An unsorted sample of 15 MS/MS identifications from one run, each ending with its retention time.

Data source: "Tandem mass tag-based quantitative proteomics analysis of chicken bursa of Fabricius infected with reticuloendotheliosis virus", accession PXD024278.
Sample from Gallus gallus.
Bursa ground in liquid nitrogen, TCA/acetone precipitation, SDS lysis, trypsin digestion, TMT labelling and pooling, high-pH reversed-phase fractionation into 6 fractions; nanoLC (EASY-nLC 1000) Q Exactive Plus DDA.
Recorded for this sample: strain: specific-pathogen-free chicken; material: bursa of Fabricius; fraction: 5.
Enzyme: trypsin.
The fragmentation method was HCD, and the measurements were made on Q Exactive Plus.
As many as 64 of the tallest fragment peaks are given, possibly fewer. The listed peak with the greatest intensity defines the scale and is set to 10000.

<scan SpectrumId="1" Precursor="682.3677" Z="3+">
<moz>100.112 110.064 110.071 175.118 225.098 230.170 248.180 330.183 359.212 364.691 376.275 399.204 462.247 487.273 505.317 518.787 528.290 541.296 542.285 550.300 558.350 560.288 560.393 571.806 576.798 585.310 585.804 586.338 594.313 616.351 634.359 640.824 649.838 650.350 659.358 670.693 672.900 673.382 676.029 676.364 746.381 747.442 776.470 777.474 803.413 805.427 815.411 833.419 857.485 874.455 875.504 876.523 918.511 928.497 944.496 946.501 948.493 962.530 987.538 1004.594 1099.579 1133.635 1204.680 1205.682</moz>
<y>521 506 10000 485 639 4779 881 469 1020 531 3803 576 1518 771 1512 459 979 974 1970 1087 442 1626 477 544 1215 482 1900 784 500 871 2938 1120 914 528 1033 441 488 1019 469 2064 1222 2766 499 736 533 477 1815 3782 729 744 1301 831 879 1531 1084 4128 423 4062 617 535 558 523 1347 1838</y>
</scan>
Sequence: [+229.1629]-NSEVSSLHSQLEEK[+229.1629]
ID confidence: very strong, 99%
Assigned peaks: y1 (376.275) | y2 (505.317) | y3 (634.359) | y4 (747.442) | y5 (875.504) | y6 (962.530) | y7 (1099.579) | y7 2+ (550.300) | y9 2+ (650.350) | b3 (560.288) | b4 (659.358) | b5 (746.381) | b6 (833.419) | b7 (946.501) | b8 2+ (542.285) | b9 2+ (585.804) | b10 2+ (649.838) | y3-H2O (616.351) | y5-H2O (857.485) | y7-H2O 2+ (541.296) | b6-H2O (815.411) | b7-H2O (928.497) | b9-H2O 2+ (576.798) | b10-H2O 2+ (640.824) | a6 (805.427) | a7 (918.511) | parent-H2O 3+ (676.364) | int. HS (225.098) | imm H (110.071) | cleaved tag (230.170)
Recorded at 16.4 min

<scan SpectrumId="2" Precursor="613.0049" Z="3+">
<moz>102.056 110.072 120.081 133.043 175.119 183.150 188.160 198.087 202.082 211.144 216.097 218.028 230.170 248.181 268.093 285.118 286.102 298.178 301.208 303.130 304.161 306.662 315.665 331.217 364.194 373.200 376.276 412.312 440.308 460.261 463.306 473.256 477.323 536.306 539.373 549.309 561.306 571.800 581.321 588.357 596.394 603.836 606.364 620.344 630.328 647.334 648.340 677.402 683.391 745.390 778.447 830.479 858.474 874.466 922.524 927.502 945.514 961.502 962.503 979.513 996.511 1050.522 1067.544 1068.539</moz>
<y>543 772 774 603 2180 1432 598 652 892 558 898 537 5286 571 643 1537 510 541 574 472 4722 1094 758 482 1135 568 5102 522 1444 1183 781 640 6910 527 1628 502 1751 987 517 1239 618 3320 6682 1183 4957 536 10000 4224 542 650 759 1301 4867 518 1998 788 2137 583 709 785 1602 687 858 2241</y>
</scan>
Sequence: [+229.1629]-TETSPISNTAETK[+229.1629]
ID confidence: very strong, 99%
Assigned peaks: y1 (376.276) | y2 (477.323) | y3 (606.364) | y4 (677.402) | y5 (778.447) | y7 (979.513) | b1 (331.217) | b2 (460.261) | b3 (561.306) | b4 (648.340) | b5 (745.390) | b6 (858.474) | b7 (945.514) | y3-H2O (588.357) | y7-H2O (961.502) | y7-NH3 (962.503) | b4-H2O (630.328) | b7-H2O (927.502) | a4 (620.344) | a6 (830.479) | int. PI-CO (183.150) | int. NT-H2O (198.087) | int. SN (202.082) | int. PI (211.144) | int. NT (216.097) | int. SNT-H2O (285.118) | int. SPI (298.178) | int. SNT (303.130) | imm E (102.056) | cleaved tag (230.170)
Recorded at 15.5 min

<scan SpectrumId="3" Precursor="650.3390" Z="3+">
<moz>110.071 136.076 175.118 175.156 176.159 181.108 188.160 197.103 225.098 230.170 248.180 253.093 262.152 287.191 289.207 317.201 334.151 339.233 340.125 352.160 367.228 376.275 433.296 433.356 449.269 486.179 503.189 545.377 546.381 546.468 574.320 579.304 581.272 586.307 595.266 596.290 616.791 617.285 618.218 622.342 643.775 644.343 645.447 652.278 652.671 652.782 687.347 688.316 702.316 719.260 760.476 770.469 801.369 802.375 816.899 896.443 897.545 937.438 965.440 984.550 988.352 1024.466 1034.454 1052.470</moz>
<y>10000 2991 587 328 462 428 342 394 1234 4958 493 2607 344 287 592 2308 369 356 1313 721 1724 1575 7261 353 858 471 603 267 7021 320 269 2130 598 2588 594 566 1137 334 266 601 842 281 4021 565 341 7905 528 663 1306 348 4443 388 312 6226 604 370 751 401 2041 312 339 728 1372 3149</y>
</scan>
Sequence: [+229.1629]-SPGDTDYSHDVIGK[+229.1629]
ID confidence: very strong, 99%
Assigned peaks: y1 (376.275) | y2 (433.296) | y3 (546.381) | y4 (645.447) | y5 (760.476) | y6 2+ (449.269) | y8 2+ (574.320) | y13 2+ (816.899) | b1 (317.201) | b4 (586.307) | b5 (687.347) | b6 (802.375) | b7 (965.440) | b8 (1052.470) | b9 2+ (595.266) | b10 2+ (652.782) | b11 2+ (702.316) | b8-H2O (1034.454) | b10-H2O 2+ (643.775) | a1 (289.207) | int. SH-CO (197.103) | int. SH (225.098) | int. HD (253.093) | int. SHD (340.125) | int. HDV (352.160) | int. PGDTD (486.179) | int. DYSH (503.189) | imm H (110.071) | imm Y (136.076) | cleaved tag (230.170)
Recorded at 17.2 min

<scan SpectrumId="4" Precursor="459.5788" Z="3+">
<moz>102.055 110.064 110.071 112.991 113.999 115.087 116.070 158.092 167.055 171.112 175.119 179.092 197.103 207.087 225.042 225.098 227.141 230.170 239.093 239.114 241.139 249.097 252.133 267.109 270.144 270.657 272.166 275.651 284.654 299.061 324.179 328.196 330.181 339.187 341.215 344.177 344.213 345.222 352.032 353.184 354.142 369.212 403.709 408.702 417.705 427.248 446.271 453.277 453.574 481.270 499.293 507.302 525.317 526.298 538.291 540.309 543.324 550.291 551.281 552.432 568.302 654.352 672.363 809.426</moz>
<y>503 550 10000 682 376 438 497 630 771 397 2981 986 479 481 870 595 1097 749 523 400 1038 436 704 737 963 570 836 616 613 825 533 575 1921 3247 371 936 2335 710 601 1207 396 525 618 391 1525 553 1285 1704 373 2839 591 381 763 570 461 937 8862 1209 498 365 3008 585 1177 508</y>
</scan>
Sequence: [+229.1629]-NHSHEPTAVR
ID confidence: very strong, 99%
Assigned peaks: y1 (175.119) | y3 (345.222) | y4 (446.271) | y5 (543.324) | y5 2+ (272.166) | y6 (672.363) | y7 (809.426) | b1 (344.213) | b2 (481.270) | b2 2+ (241.139) | b3 (568.302) | b3 2+ (284.654) | b4 2+ (353.184) | b5 2+ (417.705) | y1-NH3 (158.092) | y3-NH3 (328.196) | y5-H2O (525.317) | y5-NH3 (526.298) | y6-H2O (654.352) | b3-H2O (550.291) | b3-NH3 (551.281) | b3-H2O 2+ (275.651) | b4-H2O 2+ (344.177) | b5-H2O 2+ (408.702) | a2 (453.277) | a3 (540.309) | parent-H2O 3+ (453.574) | int. AV (171.112) | int. HS-CO (197.103) | int. HS-H2O (207.087) | int. HS (225.098) | int. HE-CO (239.114) | int. HE-H2O (249.097) | int. PTA-H2O (252.133) | int. HE (267.109) | int. PTA (270.144) | int. SHE (354.142) | int. PTAV (369.212) | imm E (102.055) | imm H (110.071) | cleaved tag (230.170)
Recorded at 5.3 min

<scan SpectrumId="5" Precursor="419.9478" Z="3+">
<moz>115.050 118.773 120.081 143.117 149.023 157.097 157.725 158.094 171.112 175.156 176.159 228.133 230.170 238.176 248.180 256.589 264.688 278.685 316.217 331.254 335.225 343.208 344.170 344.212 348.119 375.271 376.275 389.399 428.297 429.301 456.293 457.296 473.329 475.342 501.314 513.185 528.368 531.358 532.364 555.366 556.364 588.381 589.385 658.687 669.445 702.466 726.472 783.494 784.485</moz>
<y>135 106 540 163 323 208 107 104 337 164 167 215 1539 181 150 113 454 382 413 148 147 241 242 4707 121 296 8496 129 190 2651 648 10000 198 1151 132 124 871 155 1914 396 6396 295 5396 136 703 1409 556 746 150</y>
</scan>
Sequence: [+229.1629]-LVNLNVK[+229.1629]
ID confidence: strong, 85%
Competing matches: [+229.1629]-LNVLNVK[+229.1629], very weak, 10%
Assigned peaks (best match): y1 (376.275) | y2 (475.342) | y2 2+ (238.176) | y3 (589.385) | y4 (702.466) | b3 (556.364) | b4 (669.445) | b5 (783.494) | a3 (528.368) | int. NL (228.133) | cleaved tag (230.170)
Recorded at 24.3 min

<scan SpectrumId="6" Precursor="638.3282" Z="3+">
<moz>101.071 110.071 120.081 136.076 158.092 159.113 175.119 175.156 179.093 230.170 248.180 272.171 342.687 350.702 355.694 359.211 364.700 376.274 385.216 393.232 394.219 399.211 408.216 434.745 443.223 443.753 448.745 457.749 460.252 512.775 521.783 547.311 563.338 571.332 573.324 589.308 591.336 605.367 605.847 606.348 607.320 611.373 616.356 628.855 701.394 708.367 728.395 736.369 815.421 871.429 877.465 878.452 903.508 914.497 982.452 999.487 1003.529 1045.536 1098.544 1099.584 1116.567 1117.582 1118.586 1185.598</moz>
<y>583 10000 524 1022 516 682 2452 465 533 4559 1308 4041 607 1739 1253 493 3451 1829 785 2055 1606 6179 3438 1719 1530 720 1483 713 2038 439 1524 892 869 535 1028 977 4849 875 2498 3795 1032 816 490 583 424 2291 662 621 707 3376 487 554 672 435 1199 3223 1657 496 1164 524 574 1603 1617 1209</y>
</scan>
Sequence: [+229.1629]-YPTHSVQYTFPSTR
ID confidence: very strong, 99%
Assigned peaks: y1 (175.119) | y4 (460.252) | y5 (607.320) | y6 (708.367) | y7 (871.429) | y8 (999.487) | y9 (1098.544) | y10 (1185.598) | b1 (393.232) | b3 (591.336) | b4 (728.395) | b4 2+ (364.700) | b5 (815.421) | b5 2+ (408.216) | b6 (914.497) | b6 2+ (457.749) | b7 2+ (521.783) | y1-NH3 (158.092) | y4-NH3 (443.223) | y5-H2O (589.308) | y8-NH3 (982.452) | b3-H2O (573.324) | b4-H2O 2+ (355.694) | b5-H2O 2+ (399.211) | b6-H2O 2+ (448.745) | b7-H2O 2+ (512.775) | a3 (563.338) | imm Q (101.071) | imm H (110.071) | imm F (120.081) | imm Y (136.076) | cleaved tag (230.170)
Recorded at 18.1 min

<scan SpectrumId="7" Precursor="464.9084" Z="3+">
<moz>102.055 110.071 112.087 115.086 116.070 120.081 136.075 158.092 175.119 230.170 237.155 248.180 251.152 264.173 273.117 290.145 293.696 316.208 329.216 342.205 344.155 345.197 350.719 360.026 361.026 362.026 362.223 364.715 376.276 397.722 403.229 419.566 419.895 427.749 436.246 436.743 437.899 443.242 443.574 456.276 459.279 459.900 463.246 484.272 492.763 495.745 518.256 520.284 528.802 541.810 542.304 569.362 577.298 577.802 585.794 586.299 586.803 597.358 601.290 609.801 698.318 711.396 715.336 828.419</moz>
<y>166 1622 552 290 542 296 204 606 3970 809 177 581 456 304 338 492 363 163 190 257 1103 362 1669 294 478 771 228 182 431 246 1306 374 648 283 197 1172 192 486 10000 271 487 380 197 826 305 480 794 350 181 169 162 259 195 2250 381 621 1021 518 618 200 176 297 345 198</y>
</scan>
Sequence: [+229.1629]-DRLNM[+15.9949]DLDR
ID confidence: very strong, 99%
Assigned peaks: y1 (175.119) | y2 (290.145) | y3 (403.229) | y4 (518.256) | b1 (345.197) | b2 2+ (251.152) | b4 2+ (364.715) | b6 2+ (495.745) | b8 2+ (609.801) | y1-NH3 (158.092) | y2-NH3 (273.117) | y6-CH4SO (715.336) | y7-CH4SO (828.419) | b2-NH3 (484.272) | b3-NH3 (597.358) | b4-NH3 (711.396) | b8-NH3 2+ (601.290) | parent-CH4SO 3+ (443.574) | imm R-NH3 (112.087) | cleaved tag (230.170)
Recorded at 10.9 min

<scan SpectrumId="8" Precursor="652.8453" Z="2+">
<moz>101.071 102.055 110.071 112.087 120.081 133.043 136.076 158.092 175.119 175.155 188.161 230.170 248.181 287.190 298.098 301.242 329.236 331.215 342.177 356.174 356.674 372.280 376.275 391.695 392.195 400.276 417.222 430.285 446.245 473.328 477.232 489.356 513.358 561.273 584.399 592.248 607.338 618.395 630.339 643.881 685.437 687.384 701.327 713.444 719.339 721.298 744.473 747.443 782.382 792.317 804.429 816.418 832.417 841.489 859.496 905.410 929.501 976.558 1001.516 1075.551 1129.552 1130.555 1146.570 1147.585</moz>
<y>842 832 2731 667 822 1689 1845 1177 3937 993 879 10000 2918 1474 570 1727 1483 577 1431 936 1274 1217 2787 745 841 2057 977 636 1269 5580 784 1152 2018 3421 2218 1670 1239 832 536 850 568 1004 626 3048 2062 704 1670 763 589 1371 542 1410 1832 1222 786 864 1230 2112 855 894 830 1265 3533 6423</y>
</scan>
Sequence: [+229.1629]-GLLAEQC[+57.0215]ER
ID confidence: very strong, 99%
Assigned peaks: y1 (175.119) | y4 (592.248) | y5 (721.298) | y6 (792.317) | y7 (905.410) | b1 (287.190) | b2 (400.276) | b3 (513.358) | b4 (584.399) | b5 (713.444) | b6 (841.489) | b7 (1001.516) | b8 (1130.555) | y1-NH3 (158.092) | a2 (372.280) | a5 (685.437) | imm Q (101.071) | imm E (102.055) | imm R-NH3 (112.087) | imm C(cam) (133.043) | cleaved tag (230.170)
Recorded at 15.9 min

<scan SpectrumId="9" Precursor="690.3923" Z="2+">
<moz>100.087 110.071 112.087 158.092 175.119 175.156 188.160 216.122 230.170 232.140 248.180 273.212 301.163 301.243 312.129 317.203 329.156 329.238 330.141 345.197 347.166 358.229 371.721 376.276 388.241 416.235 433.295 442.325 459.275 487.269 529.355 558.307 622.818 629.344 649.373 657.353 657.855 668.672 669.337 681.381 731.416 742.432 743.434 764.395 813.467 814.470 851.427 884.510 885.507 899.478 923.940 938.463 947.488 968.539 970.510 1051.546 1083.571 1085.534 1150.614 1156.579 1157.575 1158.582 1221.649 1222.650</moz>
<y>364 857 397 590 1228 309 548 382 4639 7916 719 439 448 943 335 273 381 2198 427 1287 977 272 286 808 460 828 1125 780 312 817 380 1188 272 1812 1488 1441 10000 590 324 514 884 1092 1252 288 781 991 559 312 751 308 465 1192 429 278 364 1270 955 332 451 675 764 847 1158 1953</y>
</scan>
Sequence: [+229.1629]-VISSDSEGK[+229.1629]
ID confidence: very strong, 99%
Assigned peaks: y1 (376.276) | y2 (433.295) | y4 (649.373) | y5 (764.395) | y6 (851.427) | y7 (938.463) | y8 (1051.546) | b1 (329.238) | b2 (442.325) | b3 (529.355) | b5 (731.416) | b7 (947.488) | a1 (301.243) | parent-H2O 2+ (681.381) | cleaved tag (230.170)
Recorded at 14.8 min

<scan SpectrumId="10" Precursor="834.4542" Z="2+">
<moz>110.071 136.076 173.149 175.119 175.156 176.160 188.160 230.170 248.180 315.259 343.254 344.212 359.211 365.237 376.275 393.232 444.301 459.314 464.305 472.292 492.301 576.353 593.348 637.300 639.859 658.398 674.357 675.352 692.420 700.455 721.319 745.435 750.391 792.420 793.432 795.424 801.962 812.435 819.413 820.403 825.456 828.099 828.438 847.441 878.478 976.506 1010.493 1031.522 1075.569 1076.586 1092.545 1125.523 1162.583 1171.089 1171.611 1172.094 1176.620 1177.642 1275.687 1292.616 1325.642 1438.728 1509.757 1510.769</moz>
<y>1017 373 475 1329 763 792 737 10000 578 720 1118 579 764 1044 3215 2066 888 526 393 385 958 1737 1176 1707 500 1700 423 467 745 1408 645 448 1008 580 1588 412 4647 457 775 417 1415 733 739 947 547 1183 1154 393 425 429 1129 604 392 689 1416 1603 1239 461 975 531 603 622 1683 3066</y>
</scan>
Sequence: [+229.1629]-LTVDSMTDAEK[+229.1629]
ID confidence: very strong, 99%
Assigned peaks: y1 (376.275) | y3 (576.353) | y5 (792.420) | y7 (1010.493) | y8 (1125.523) | y10 (1325.642) | b1 (343.254) | b2 (444.301) | b4 (658.398) | b5 (745.435) | b8 (1092.545) | b10 (1292.616) | y4-NH3 (674.357) | a1 (315.259) | parent-H2O 2+ (825.456) | cleaved tag (230.170)
Recorded at 22.4 min

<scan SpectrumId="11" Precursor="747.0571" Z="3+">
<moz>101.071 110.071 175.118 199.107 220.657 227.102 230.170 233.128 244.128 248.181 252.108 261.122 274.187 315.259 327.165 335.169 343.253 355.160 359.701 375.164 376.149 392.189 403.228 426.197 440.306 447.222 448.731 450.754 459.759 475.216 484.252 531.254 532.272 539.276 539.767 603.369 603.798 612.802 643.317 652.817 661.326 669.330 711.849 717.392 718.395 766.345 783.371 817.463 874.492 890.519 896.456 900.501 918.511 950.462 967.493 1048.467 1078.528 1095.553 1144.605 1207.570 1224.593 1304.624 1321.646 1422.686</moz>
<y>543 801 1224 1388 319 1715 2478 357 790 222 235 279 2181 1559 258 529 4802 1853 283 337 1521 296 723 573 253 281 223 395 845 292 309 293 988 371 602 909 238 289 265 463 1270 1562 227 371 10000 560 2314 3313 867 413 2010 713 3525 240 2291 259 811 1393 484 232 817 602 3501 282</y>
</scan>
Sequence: [+229.1629]-LPYDVTPEQALNHEEVR
ID confidence: very strong, 99%
Assigned peaks: y1 (175.118) | y2 (274.187) | y3 (403.228) | y4 (532.272) | y5 (669.330) | y5 2+ (335.169) | y6 (783.371) | y6 2+ (392.189) | y7 (896.456) | y7 2+ (448.731) | y8 (967.493) | y8 2+ (484.252) | y9 (1095.553) | y10 (1224.593) | y10 2+ (612.802) | y11 (1321.646) | y11 2+ (661.326) | y12 (1422.686) | y12 2+ (711.849) | b1 (343.253) | b2 (440.306) | b3 (603.369) | b4 (718.395) | b5 (817.463) | b6 (918.511) | b8 (1144.605) | y6-NH3 (766.345) | y8-NH3 (950.462) | y9-NH3 (1078.528) | y9-H2O 2+ (539.276) | y9-NH3 2+ (539.767) | y10-NH3 (1207.570) | y10-H2O 2+ (603.798) | y11-NH3 (1304.624) | y11-NH3 2+ (652.817) | b6-H2O (900.501) | a1 (315.259) | a6 (890.519) | int. TP (199.107) | int. PE (227.102) | int. PY-CO (233.128) | int. NH (252.108) | int. PY (261.122) | int. PEQ (355.160) | int. PYD (376.149) | int. PEQA (426.197) | int. PYDV (475.216) | imm Q (101.071) | imm H (110.071) | cleaved tag (230.170)
Recorded at 24.3 min

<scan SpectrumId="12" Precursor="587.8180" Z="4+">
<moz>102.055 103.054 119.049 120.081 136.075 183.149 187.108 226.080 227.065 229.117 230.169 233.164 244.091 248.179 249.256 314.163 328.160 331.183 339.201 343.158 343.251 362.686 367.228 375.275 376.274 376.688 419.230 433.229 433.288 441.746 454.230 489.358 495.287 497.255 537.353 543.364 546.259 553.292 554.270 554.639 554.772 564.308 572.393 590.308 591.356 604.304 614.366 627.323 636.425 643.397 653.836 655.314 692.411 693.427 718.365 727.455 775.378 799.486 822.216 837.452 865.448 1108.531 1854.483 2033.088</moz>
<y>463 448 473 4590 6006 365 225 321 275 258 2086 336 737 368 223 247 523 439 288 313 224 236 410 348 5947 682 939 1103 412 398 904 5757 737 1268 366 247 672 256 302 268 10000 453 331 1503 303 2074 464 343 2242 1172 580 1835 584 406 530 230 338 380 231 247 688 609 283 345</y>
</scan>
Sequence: [+229.1629]-HQC[+57.0215]PLQDVVENYFLK[+229.1629]
ID confidence: very strong, 99%
Assigned peaks: y1 (376.274) | y2 (489.358) | y3 (636.425) | y4 (799.486) | b1 (367.228) | b2 (495.287) | b3 (655.314) | b3 2+ (328.160) | b4 2+ (376.688) | b5 (865.448) | b5 2+ (433.229) | b6 2+ (497.255) | b7 (1108.531) | b7 2+ (554.772) | b8 2+ (604.304) | b9 2+ (653.836) | b10 2+ (718.365) | b11 2+ (775.378) | b7-NH3 2+ (546.259) | a3 (627.323) | a5 (837.452) | int. VE (229.117) | int. QD (244.091) | int. PLQ (339.201) | int. QDV (343.158) | int. PLQD (454.230) | int. PLQDV (553.292) | imm E (102.055) | imm F (120.081) | imm Y (136.075) | cleaved tag (230.169)
Recorded at 30.7 min

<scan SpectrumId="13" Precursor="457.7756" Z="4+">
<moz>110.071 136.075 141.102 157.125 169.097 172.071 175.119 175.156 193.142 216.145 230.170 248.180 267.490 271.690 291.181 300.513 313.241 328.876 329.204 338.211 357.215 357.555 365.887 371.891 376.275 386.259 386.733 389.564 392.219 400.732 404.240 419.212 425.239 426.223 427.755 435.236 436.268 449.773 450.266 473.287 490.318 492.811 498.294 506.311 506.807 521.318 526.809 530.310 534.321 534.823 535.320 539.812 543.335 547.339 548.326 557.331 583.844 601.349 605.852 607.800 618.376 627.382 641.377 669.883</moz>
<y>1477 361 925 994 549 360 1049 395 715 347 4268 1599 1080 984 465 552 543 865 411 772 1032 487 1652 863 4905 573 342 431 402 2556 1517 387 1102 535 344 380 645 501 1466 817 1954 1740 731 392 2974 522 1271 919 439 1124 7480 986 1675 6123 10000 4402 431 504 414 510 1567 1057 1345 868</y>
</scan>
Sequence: [+229.1629]-RREEVLTPAGNK[+229.1629]
ID confidence: very strong, 99%
Assigned peaks: y1 (376.275) | y2 (490.318) | y3 (547.339) | y4 (618.376) | b2 2+ (271.690) | b4 2+ (400.732) | b4 3+ (267.490) | b5 2+ (450.266) | b5 3+ (300.513) | b6 2+ (506.807) | b6 3+ (338.211) | b7 2+ (557.331) | b7 3+ (371.891) | b8 2+ (605.852) | b8 3+ (404.240) | b9 2+ (641.377) | b10 2+ (669.883) | y2-NH3 (473.287) | y3-NH3 (530.310) | y4-NH3 (601.349) | b4-NH3 2+ (392.219) | b6-NH3 2+ (498.294) | b7-H2O 2+ (548.326) | int. PA-CO (141.102) | int. PA (169.097) | int. GN (172.071) | cleaved tag (230.170)
Recorded at 11.1 min

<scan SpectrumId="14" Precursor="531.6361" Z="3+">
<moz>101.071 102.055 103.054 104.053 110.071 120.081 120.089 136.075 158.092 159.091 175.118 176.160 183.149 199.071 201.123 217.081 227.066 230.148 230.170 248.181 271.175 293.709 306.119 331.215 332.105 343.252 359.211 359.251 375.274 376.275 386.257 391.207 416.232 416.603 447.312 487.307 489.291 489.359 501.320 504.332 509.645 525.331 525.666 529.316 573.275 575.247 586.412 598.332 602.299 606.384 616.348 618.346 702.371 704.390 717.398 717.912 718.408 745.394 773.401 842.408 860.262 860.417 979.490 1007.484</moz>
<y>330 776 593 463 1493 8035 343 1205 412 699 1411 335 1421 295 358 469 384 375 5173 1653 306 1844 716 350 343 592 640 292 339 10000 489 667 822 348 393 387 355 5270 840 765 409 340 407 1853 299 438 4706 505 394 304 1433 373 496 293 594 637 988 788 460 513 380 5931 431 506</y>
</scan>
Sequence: [+229.1629]-EGISEDFPIK[+229.1629]
ID confidence: very strong, 99%
Assigned peaks: y1 (376.275) | y2 (489.359) | y3 (586.412) | y3 2+ (293.709) | b1 (359.211) | b2 (416.232) | b3 (529.316) | b4 (616.348) | b5 (745.394) | b6 (860.417) | b7 (1007.484) | y1-NH3 (359.251) | b4-H2O (598.332) | b6-H2O (842.408) | a1 (331.215) | a3 (501.320) | a5 (717.398) | a7 (979.490) | int. SE-H2O (199.071) | int. IS (201.123) | int. SE (217.081) | int. SED (332.105) | imm E (102.055) | imm F (120.081) | cleaved tag (230.170)
Recorded at 26.5 min

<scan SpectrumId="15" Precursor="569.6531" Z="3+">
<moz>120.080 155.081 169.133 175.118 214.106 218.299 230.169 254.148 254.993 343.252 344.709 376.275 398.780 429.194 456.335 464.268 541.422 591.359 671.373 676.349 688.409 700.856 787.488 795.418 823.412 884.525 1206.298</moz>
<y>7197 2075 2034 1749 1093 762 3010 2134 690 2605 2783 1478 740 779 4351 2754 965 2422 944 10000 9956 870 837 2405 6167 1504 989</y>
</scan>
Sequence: [+229.1629]-SFPDFPVPGVLFR
ID confidence: very strong, 99%
Assigned peaks: y1 (175.118) | y5 (591.359) | y6 (688.409) | y6 2+ (344.709) | y7 (787.488) | y8 (884.525) | b2 (464.268) | b4 (676.349) | b5 (823.412) | a5 (795.418) | int. PG (155.081) | int. VPG (254.148) | imm F (120.080) | cleaved tag (230.169)
Recorded at 36.4 min